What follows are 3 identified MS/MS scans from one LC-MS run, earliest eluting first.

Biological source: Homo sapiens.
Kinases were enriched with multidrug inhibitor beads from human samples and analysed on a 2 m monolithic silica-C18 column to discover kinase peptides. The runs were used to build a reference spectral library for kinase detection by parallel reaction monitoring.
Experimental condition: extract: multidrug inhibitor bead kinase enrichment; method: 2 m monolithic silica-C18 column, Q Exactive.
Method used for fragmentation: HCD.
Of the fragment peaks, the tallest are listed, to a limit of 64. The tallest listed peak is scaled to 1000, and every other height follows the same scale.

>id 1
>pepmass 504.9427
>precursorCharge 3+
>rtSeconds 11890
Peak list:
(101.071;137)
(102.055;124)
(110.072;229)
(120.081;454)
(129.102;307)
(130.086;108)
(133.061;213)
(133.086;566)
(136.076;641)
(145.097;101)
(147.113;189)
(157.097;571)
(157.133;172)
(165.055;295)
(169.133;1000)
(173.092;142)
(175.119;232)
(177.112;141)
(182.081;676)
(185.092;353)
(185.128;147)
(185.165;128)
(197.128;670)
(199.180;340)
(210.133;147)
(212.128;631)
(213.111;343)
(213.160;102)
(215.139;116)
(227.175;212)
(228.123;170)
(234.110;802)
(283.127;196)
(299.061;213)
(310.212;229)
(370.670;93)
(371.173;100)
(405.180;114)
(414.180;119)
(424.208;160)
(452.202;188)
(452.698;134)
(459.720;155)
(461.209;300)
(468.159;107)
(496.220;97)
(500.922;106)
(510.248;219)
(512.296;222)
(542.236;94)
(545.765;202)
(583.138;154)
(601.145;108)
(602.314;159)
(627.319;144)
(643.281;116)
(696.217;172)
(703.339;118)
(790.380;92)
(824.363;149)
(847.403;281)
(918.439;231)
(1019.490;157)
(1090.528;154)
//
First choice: PVILATAGYDHTVR
How sure: confident, 99%
Other possibilities: nothing close
Mods: none; Taxon: Homo sapiens
Peaks accounted for: a2 = 169.13, b2 = 197.13, imm(Y) = 136.08, y7 = 847.40, y1 = 175.12, y8 = 918.44, b3 = 310.21, imm(H) = 110.07, y4 = 512.30, y9^2 = 510.25, y10^2 = 545.77, y7^2 = 424.21, y11^2 = 602.31, y9 = 1019.49, y8^2 = 459.72, y10 = 1090.53, y5 = 627.32, y6 = 790.38

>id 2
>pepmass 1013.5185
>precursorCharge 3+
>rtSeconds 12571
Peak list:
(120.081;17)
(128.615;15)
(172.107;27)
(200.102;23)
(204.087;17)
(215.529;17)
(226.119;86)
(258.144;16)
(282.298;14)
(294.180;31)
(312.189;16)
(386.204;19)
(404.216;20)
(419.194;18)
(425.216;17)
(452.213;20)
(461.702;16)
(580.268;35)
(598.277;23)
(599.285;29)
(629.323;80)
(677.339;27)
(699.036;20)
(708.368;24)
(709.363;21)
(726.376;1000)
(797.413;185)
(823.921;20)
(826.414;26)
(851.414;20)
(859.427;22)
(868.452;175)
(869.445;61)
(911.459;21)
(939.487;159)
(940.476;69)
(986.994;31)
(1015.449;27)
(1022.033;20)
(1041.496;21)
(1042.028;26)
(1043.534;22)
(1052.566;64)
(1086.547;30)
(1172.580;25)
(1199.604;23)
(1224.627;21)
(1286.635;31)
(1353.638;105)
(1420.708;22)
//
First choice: QAPQPAVHVQGQEPLTASM(+15.99)LAAAPPQEQK
How sure: probable, 90%
Other possibilities: nothing close
Mods: oxidation on M19; Taxon: Homo sapiens
Peaks accounted for: y6 = 726.38, y7 = 797.41, y8 = 868.45, y9 = 939.49, internal PQ = 226.12, y5 = 629.32, y10 = 1052.57, internal PPQEQ = 580.27, y12 = 1286.64, internal PLT-18 = 294.18, a2 = 172.11, y16-17^2 = 826.41, y6-18 = 708.37, y11 = 1199.60, b2 = 200.10, y3 = 404.22, internal PPQE = 452.21, y3-18 = 386.20, internal ASM(+15.99)L = 419.19, b4 = 425.22, internal PLT = 312.19, y2-17 = 258.14

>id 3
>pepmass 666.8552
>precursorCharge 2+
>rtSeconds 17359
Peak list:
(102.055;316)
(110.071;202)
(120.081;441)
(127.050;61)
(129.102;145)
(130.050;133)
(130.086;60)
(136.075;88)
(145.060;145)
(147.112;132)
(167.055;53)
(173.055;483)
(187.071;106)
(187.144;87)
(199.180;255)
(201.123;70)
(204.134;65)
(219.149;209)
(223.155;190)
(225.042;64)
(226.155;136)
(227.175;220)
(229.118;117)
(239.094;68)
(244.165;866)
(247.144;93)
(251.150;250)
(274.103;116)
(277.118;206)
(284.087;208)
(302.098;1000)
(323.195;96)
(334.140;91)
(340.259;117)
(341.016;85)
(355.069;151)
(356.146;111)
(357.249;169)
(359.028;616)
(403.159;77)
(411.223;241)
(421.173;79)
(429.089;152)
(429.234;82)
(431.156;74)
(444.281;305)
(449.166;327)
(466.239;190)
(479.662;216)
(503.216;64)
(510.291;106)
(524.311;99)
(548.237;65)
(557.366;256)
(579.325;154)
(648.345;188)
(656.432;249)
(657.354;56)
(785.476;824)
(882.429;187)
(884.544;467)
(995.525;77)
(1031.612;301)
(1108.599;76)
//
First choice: DGEFVEVISLPK
How sure: confident, 99%
Other possibilities: nothing close
Mods: none; Taxon: Homo sapiens
Peaks accounted for: b3 = 302.10, y2 = 244.17, y7 = 785.48, b2 = 173.06, y8 = 884.54, imm(F) = 120.08, b4 = 449.17, imm(E) = 102.06, y4 = 444.28, y9 = 1031.61, y5 = 557.37, y6 = 656.43, internal FV-28 = 219.15, b3-18 = 284.09, internal EF = 277.12, y3 = 357.25, y1-18 = 129.10, a2 = 145.06, y2-18 = 226.16, y1 = 147.11, internal VE = 229.12, a3 = 274.10, internal GE = 187.07, internal FV = 247.14, internal GEF = 334.14, internal EVIS = 429.23, a4 = 421.17, b4-18 = 431.16, internal IS = 201.12, b5 = 548.24, y1-17 = 130.09